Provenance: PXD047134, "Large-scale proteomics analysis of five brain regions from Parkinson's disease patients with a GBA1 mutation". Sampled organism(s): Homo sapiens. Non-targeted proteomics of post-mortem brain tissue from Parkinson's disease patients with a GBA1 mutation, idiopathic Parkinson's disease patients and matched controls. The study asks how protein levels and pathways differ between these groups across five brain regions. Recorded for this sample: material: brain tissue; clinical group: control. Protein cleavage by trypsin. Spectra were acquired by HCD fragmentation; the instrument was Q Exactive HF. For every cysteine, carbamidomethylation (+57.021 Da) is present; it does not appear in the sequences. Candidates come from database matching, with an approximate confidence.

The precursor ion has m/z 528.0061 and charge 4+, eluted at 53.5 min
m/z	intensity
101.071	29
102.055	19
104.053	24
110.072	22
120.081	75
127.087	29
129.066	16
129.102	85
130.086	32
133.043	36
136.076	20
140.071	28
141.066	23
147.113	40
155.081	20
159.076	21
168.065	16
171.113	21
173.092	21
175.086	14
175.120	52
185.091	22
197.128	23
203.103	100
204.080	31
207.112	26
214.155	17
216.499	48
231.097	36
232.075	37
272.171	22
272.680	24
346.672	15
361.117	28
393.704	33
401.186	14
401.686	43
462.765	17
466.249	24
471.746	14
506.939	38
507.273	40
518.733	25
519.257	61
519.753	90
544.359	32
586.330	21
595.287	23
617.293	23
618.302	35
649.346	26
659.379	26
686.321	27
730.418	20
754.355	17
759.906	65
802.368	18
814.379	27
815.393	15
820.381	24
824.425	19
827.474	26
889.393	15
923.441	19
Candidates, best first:
#1 TECAEPPRDEPPADGALKR: confident
Chemical formula: C87H141N27O32S
Error: -0.2 ppm
Intensity explained: 30%
Cleavages seen: 9 of 18
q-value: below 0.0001
Source protein: Serine/threonine-protein phosphatase 5 (PPP5C, P53041)
Species: Homo sapiens
Labelled peaks: 175.120 y1, 544.359 y5, 272.680 y5++, 659.379 y6, 730.418 y7, 827.474 y8, 462.765 y9++, 759.906 y14++, 506.939 y14+++, 824.425 y15++, 231.097 b2, 203.103 a2, 361.117 internal-ECA, 102.055 Imm-E, 133.043 Imm-C(cam), 507.273 y14+++ isotope